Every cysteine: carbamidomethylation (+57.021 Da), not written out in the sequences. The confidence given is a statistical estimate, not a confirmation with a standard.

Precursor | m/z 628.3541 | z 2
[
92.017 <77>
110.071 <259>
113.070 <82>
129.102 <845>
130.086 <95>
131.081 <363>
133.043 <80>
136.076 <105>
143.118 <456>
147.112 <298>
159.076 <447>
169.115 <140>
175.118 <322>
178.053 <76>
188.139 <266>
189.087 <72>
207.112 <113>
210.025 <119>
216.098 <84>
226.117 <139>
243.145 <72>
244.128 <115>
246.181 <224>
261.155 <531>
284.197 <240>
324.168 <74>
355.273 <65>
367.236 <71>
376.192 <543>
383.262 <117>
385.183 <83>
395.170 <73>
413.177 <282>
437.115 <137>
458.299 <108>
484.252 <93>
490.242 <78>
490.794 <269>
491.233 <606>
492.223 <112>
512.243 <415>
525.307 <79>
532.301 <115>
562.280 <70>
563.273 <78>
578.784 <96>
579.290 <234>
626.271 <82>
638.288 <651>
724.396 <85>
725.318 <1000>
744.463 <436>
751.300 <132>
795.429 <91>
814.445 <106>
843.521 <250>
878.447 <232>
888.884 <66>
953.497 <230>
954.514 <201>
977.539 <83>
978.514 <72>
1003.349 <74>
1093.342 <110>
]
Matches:
#1 STSHVVLATVNK [secure]
Modified residues: none | Chemical formula: C54H94N16O18 | Theoretical neutral mass: 1254.6932 Da | Mass error: +0.4 ppm | Cleavages seen: 8 of 11 | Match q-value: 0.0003 | Precursor neutral mass: 1254.694 Da
Peaks accounted for: y1-H2O (129.102), y2 (261.155), y7 (744.463), b5 (512.243), y1 (147.112), b4 (413.177), y9^2+ (490.794), imm(H) (110.071), y8 (843.521), internal VLA (284.197), internal VVLA (383.262), y5 (532.301), y2-NH3 (244.128), y1-NH3 (130.086), a5 (484.252), b8 (795.429), b7 (724.396), b10-H2O (977.539), a4 (385.183), y10-H2O^2+ (525.307), internal SHV (324.168), b4-H2O (395.170), y2-H2O (243.145), b2 (189.087)

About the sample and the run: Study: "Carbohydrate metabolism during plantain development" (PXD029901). Organism of origin: Musa AAB Group. Fruit pulp proteomes of two plantain banana cultivars were followed from bunch emergence to maturity to study starch and sugar synthesis and breakdown. Five plants per cultivar were sampled repeatedly, one fruit per plant, at successive weeks after bunch emergence (6 to 12 weeks analysed by proteomics), combined with metabolite quantification and flux modelling. Experimental condition: material: fruit pulp; extract: phenol extraction, ammonium acetate precipitation, tryptic digest. Peptides were produced with trypsin as the protease. Recorded on Q Exactive.